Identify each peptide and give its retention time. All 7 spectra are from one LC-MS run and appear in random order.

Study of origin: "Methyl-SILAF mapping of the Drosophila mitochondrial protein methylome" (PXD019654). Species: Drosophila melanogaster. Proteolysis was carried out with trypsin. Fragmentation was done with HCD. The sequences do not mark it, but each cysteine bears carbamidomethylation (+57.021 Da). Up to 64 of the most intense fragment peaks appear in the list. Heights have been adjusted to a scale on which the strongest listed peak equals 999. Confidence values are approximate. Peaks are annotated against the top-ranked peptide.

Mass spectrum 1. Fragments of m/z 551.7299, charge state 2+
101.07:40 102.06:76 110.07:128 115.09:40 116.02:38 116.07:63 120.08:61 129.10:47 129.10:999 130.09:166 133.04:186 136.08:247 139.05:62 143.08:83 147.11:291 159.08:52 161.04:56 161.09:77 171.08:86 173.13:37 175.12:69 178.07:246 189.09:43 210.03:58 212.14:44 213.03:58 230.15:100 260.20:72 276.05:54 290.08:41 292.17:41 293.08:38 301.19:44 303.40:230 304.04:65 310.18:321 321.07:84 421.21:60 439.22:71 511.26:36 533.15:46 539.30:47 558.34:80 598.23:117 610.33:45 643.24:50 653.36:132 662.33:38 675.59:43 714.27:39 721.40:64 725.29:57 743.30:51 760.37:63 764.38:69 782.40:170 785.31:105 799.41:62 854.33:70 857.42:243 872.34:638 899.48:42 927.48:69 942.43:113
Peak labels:
* 102.06 = Imm-E
* 129.10 = y1-H2O
* 130.09 = y1-NH3
* 133.04 = a1
* 136.08 = Imm-Y
* 147.11 = y1
* 292.17 = y2-H2O
* 293.08 = a2
* 310.18 = y2
* 321.07 = b2
* 421.21 = y3-H2O
* 439.22 = y3
* 533.15 = b4-H2O
* 653.36 = y5
* 764.38 = y6-H2O
* 782.40 = y6
* 942.43 = y7
Top hit: CCETLEYK
How sure: 90%
Not ruled out: none
Elution time: 60.2 minutes

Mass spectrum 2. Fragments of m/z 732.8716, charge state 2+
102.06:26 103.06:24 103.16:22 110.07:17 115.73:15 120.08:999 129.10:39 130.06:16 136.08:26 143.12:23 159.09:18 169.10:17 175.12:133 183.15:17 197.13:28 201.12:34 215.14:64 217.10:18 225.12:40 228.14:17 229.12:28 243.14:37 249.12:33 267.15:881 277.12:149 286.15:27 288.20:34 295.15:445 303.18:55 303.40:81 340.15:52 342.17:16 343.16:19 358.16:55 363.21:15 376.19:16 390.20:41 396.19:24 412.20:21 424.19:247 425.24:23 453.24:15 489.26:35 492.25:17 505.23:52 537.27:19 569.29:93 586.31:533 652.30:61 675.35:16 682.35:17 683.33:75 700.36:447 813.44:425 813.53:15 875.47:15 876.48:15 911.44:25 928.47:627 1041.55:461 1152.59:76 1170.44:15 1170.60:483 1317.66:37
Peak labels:
* 102.06 = Imm-E
* 120.08 = Imm-F
* 159.09 = Imm-W
* 175.12 = y1
* 201.12 = internal-LD-CO
* 215.14 = internal-EL-CO
* 225.12 = internal-EL-H2O
* 228.14 = internal-IN
* 229.12 = internal-LD
* 243.14 = internal-EL
* 249.12 = internal-FE-CO
* 267.15 = a2
* 277.12 = internal-FE
* 286.15 = y2-NH3
* 295.15 = b2
* 303.18 = y2
* 340.15 = internal-ELD-H2O
* 342.17 = y5-NH3 2+
* 343.16 = internal-DIN
* 358.16 = internal-ELD
* 390.20 = internal-FEL
* 396.19 = a3
* 412.20 = internal-PWQ
* 424.19 = b3
* 489.26 = y3
* 505.23 = internal-FELD
* 537.27 = b4
* 569.29 = y4-NH3
* 586.31 = y4
* 652.30 = b5
* 683.33 = y5-NH3
* 700.36 = y5
* 813.44 = y6
* 911.44 = y7-NH3
* 928.47 = y7
* 1041.55 = y8
* 1152.59 = y9-H2O
* 1170.60 = y9
* 1317.66 = y10
Top hit: FFELDINPWQR
How sure: 99%
Not ruled out: none
Elution time: 136.6 minutes

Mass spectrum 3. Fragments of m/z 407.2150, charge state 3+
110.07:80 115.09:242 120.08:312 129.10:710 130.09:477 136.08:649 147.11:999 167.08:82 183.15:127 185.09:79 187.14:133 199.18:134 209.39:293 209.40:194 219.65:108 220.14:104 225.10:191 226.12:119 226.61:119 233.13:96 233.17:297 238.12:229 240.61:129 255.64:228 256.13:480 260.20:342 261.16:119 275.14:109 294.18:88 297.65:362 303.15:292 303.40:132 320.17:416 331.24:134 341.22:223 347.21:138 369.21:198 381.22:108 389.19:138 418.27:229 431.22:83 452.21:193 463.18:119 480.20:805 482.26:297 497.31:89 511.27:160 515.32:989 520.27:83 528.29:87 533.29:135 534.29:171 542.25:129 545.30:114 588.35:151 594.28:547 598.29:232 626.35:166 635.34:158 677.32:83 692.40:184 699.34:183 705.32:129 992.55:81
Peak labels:
* 129.10 = y1-H2O
* 130.09 = y1-NH3
* 136.08 = Imm-Y
* 147.11 = y1
* 167.08 = internal-PS-H2O
* 185.09 = internal-PS
* 226.12 = internal-PQ
* 238.12 = internal-PSA-H2O
* 240.61 = b3 2+
* 256.13 = internal-PSA
* 260.20 = y2
* 303.15 = b2-NH3
* 320.17 = b2
* 331.24 = y3
* 369.21 = internal-PSAL
* 418.27 = y4
* 452.21 = a3
* 463.18 = b3-NH3
* 480.20 = b3
* 497.31 = y5-H2O
* 515.32 = y5
* 520.27 = y9-NH3 2+
* 542.25 = internal-RCPQ
* 626.35 = y6-NH3
* 677.32 = a5
* 705.32 = b5
Top hit: YRCPQPSALK
How sure: 99%
Not ruled out: none
Elution time: 57.5 minutes

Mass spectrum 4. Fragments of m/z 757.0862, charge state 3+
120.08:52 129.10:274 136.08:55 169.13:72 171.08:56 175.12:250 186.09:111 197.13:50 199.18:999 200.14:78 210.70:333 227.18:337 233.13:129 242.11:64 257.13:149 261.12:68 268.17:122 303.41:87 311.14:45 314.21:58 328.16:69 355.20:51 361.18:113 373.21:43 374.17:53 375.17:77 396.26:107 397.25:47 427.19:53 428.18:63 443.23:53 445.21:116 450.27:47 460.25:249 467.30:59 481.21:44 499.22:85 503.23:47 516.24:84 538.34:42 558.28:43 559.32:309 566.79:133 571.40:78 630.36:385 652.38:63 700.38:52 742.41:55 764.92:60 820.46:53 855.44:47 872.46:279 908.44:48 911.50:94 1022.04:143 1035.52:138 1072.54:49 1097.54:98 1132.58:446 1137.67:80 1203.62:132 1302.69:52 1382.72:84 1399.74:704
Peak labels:
* 136.08 = Imm-Y
* 169.13 = internal-PV-CO
* 175.12 = y1
* 186.09 = internal-AN
* 197.13 = internal-PV
* 199.18 = a2
* 200.14 = internal-AK
* 227.18 = b2
* 233.13 = internal-PY-CO
* 257.13 = internal-ANA
* 261.12 = internal-PY
* 268.17 = internal-PVA
* 314.21 = b3
* 328.16 = internal-ANAA
* 361.18 = y3
* 373.21 = internal-ISTA
* 374.17 = internal-STAN
* 375.17 = internal-PYN
* 396.26 = internal-AKPV
* 397.25 = b4-H2O
* 443.23 = y4-NH3
* 460.25 = y4
* 503.23 = internal-PYNQ
* 558.28 = y10-NH3 2+
* 559.32 = y5
* 566.79 = y10 2+
* 630.36 = y6
* 700.38 = y13 2+
* 742.41 = b8
* 855.44 = y8-NH3
* 872.46 = y8
* 1022.04 = y20 2+
* 1035.52 = y9
* 1132.58 = y10
* 1137.67 = b12
* 1203.62 = y11
* 1302.69 = y12
* 1382.72 = y13-NH3
* 1399.74 = y13
Top hit: LISTANAAKPVAPYNQAVVADR
How sure: 99%
Not ruled out: none
Elution time: 83.3 minutes

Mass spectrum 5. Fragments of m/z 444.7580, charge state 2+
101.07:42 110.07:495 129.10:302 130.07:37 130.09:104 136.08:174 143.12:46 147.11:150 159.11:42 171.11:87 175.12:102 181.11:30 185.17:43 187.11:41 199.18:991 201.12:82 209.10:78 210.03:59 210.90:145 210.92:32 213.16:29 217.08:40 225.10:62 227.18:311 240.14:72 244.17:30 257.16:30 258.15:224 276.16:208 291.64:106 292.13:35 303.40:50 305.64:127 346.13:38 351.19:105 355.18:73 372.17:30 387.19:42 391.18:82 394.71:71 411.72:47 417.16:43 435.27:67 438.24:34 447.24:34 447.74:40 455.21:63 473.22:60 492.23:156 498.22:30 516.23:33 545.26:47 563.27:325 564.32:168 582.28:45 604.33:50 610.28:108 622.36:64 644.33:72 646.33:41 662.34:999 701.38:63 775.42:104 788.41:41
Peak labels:
* 129.10 = y1-H2O
* 130.09 = y1-NH3
* 143.12 = internal-VA-CO
* 147.11 = y1
* 171.11 = internal-VA
* 185.17 = internal-IV-CO
* 199.18 = a2
* 213.16 = internal-IV
* 217.08 = internal-TD
* 227.18 = b2
* 258.15 = y2-H2O
* 276.16 = y2
* 346.13 = internal-TDE
* 387.19 = internal-VATD
* 391.18 = y3
* 417.16 = internal-ATDE
* 492.23 = y4
* 545.26 = y5-H2O
* 563.27 = y5
* 644.33 = y6-H2O
* 662.34 = y6
* 775.42 = y7
Top hit: LIVATDEK
How sure: 99%
Not ruled out: none
Elution time: 59.2 minutes

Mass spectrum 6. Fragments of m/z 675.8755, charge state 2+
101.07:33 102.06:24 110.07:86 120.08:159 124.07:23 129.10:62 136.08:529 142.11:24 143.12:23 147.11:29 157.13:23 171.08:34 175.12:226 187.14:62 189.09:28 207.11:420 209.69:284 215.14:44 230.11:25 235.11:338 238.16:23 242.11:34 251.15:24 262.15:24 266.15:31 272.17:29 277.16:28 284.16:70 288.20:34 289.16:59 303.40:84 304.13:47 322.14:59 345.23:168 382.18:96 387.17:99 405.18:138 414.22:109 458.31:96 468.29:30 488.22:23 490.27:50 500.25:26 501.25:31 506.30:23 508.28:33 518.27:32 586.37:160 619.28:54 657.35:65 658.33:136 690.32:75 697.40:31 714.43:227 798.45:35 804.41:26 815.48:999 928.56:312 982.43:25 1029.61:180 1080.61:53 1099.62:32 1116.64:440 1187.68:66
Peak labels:
* 101.07 = Imm-Q
* 136.08 = Imm-Y
* 171.08 = internal-ST-H2O
* 175.12 = y1
* 187.14 = internal-TI-CO
* 189.09 = internal-ST
* 207.11 = a2
* 215.14 = internal-TI
* 230.11 = internal-TQ
* 235.11 = b2
* 288.20 = y2
* 304.13 = b3-H2O
* 322.14 = b3
* 345.23 = y3
* 405.18 = b4-H2O
* 458.31 = y4
* 506.30 = y9-H2O 2+
* 518.27 = b5-H2O
* 586.37 = y5
* 697.40 = y6-NH3
* 714.43 = y6
* 798.45 = y7-NH3
* 815.48 = y7
* 928.56 = y8
* 1029.61 = y9
* 1099.62 = y10-NH3
* 1116.64 = y10
* 1187.68 = y11
Top hit: YASTITQQLGIR
How sure: 99%
Not ruled out: none
Elution time: 100.2 minutes

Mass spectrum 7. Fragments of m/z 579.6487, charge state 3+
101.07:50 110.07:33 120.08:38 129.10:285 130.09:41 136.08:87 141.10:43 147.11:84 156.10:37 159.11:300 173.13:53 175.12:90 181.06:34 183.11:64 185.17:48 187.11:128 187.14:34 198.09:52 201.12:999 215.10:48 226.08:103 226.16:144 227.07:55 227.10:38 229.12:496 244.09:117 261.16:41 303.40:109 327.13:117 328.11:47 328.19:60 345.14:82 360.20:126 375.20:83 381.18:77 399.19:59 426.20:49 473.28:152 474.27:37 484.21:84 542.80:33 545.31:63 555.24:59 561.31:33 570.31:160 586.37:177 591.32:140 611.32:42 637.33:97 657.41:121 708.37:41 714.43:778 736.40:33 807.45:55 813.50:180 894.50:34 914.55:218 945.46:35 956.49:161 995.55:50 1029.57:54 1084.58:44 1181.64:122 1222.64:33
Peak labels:
* 129.10 = y1-H2O
* 130.09 = y1-NH3
* 136.08 = Imm-Y
* 147.11 = y1
* 201.12 = a2
* 229.12 = b2
* 261.16 = y2
* 328.19 = b3
* 375.20 = y3
* 426.20 = internal-YVY
* 474.27 = y4
* 542.80 = y9 2+
* 545.31 = internal-PKGYV
* 591.32 = y10 2+
* 637.33 = y5
* 708.37 = internal-PKGYVY
* 736.40 = y6
* 956.49 = y8
* 1084.58 = y9
* 1181.64 = y10
Top hit: DIVEVPKGYVYVNNK
How sure: 99%
Not ruled out: none
Likely also present: QDTVGALLANR [z=2] - y1 175.12, b2 244.09, b3 345.14, y3 360.20, y4 473.28, y5 586.37, y6 657.41, y7 714.43, y8 813.50, y9 914.55, y10 1029.57
Elution time: 93.6 minutes